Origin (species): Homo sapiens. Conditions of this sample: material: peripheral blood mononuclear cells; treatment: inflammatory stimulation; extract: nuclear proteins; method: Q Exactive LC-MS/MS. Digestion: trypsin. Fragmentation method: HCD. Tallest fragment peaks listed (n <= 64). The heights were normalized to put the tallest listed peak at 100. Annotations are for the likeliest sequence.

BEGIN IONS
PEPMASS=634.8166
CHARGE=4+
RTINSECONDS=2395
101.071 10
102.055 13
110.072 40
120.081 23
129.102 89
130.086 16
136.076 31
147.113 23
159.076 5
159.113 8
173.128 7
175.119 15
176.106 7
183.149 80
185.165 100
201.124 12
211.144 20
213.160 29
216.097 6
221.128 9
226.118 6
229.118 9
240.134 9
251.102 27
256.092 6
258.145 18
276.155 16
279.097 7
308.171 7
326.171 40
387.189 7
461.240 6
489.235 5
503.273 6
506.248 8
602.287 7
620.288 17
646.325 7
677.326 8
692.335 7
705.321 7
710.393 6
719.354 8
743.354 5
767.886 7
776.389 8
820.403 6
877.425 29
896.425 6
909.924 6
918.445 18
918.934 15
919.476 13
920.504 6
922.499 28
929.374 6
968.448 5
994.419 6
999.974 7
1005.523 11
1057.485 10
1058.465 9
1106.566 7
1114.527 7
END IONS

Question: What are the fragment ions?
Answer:
imm(E) 102.055
y1-H2O 129.102
y1-NH3 130.086
imm(Y) 136.076
y1 147.113
internal GT 159.076
internal TV-CO 173.128
internal PL-CO 183.149
a2 185.165
internal TV 201.124
internal PL 211.144
b2 213.160
internal NT 216.097
internal LD 229.118
internal DY-CO 251.102
y2-H2O 258.145
y2 276.155
internal DY 279.097
internal PLD 326.171
y3-H2O 387.189
internal PLDY 489.235
y4 506.248
y5 620.288
y12^2 646.325
y19^3 705.321
y6 719.354
y14^2 767.886
y7 820.403
y8 877.425
y17-NH3^2 909.924
y17^2 918.445
y18^2 999.974
y9 1005.523
y19^2 1057.485
y10 1106.566

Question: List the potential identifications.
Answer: LVPLDYGEDDKNATKGTVNTEEK
Probability: 0.99
Could also be: none found

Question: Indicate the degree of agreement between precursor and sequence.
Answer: Theoretical m/z = 634.8158, thus error = +1.3 ppm.

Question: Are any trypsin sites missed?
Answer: The chain stayed uncut after K11 and K15, which makes 2.